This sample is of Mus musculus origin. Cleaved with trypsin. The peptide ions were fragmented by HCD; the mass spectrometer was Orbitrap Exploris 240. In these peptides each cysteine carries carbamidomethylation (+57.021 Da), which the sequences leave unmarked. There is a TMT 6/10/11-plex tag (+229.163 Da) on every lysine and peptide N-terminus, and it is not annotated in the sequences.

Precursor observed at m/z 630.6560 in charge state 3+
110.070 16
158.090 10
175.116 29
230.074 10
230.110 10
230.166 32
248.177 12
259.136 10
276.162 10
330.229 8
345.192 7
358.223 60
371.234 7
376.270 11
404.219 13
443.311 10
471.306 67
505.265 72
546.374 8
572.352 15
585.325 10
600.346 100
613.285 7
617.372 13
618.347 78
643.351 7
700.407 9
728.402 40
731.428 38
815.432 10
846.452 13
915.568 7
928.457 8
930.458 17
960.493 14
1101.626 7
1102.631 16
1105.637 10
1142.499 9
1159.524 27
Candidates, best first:
  QLEQSDNDLLTQTR | 99%
PTMs: only the fixed ones
Molecular formula: C75[13C]4H133N22[15N]O30
Calculated monoisotopic mass: 1888.9693 Da
Precursor mass error: -12.2 ppm
Cleavages seen: 13 of 13
Protein match: RUN and FYVE domain-containing 2 (Rufy2, Q8BR30)
Location: 398-411
Taxon: Mus musculus
Peaks accounted for: y1-NH3+ (158.090), y1+ (175.116), int(DN) (230.074), int(TQ) (230.110), tag ion (230.166), y2-NH3+ (259.136), y2+ (276.162), a1+ (330.229), b1+ (358.223), y3+ (404.219), a2+ (443.311), b2+ (471.306), y4+ (505.265), a3+ (572.352), b3+ (600.346), y5+ (618.347), a4+ (700.407), b4+ (728.402), y6+ (731.428), b5+ (815.432), y7+ (846.452), b6+ (930.458), y8+ (960.493), b8-NH3+ (1142.499), b8+ (1159.524)